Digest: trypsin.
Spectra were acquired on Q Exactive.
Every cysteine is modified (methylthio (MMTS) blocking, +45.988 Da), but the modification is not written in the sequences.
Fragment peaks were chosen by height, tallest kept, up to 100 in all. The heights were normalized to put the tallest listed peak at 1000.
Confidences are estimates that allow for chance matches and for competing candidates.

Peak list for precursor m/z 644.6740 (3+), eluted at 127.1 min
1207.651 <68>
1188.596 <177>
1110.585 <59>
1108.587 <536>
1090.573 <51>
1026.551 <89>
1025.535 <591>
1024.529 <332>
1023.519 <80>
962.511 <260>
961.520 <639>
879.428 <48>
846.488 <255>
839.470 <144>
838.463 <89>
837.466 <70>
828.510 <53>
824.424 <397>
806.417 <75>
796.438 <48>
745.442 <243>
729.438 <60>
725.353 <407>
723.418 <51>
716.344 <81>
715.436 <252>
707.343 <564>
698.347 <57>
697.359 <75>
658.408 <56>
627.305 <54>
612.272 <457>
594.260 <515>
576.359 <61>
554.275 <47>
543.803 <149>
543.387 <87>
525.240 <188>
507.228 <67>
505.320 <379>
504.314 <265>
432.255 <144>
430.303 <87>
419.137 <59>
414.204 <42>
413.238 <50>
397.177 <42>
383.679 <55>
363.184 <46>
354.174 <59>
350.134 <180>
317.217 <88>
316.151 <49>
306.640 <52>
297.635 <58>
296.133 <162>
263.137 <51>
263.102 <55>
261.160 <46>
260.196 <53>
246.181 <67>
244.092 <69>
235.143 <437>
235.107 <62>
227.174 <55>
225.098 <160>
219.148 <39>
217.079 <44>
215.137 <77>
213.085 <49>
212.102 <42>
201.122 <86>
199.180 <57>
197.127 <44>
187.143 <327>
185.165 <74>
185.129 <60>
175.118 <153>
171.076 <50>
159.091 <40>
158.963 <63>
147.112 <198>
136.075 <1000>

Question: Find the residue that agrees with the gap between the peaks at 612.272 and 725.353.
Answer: A difference of 113.081 is observed; it matches leucine or isoleucine (L/I), residue mass 113.084.

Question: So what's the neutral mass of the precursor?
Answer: In daltons, 1931.000, from (m/z − 1.00728) × 3.

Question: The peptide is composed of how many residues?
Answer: 18 amino acid residues.

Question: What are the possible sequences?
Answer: SHATQSLVFN[Deamidated]TSDILAVK - 99%

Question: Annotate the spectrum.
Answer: 147.112 y1 | 185.129 int(LA) | 199.180 int(IL-CO) | 201.122 int(SL) | 217.079 int(N[Deamidated]T) | 225.098 b2 | 227.174 int(IL) | 235.107 int(FN[Deamidated]-CO) | 246.181 y2 | 263.102 int(FN[Deamidated]) | 296.133 b3 | 297.635 b6-H2O^2 | 306.640 b6^2 | 316.151 int(SDI) | 317.217 y3 | 354.174 b7-H2O^2 | 363.184 b7^2 | 397.177 b4 | 413.238 int(DILA) | 419.137 int(N[Deamidated]TSD) | 430.303 y4 | 507.228 b5-H2O | 525.240 b5 | 543.387 y5 | 594.260 b6-H2O | 612.272 b6 | 658.408 y6 | 697.359 a7 | 707.343 b7-H2O | 725.353 b7 | 745.442 y7 | 806.417 b8-H2O | 824.424 b8 | 846.488 y8 | 961.520 y9 | 1090.573 y10-H2O | 1108.587 y10 | 1207.651 y11

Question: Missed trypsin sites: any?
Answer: Missed sites: 0.

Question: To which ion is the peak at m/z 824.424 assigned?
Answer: m/z 824.424 is b8: the first 8 residues (SHATQSLV), charge 1+.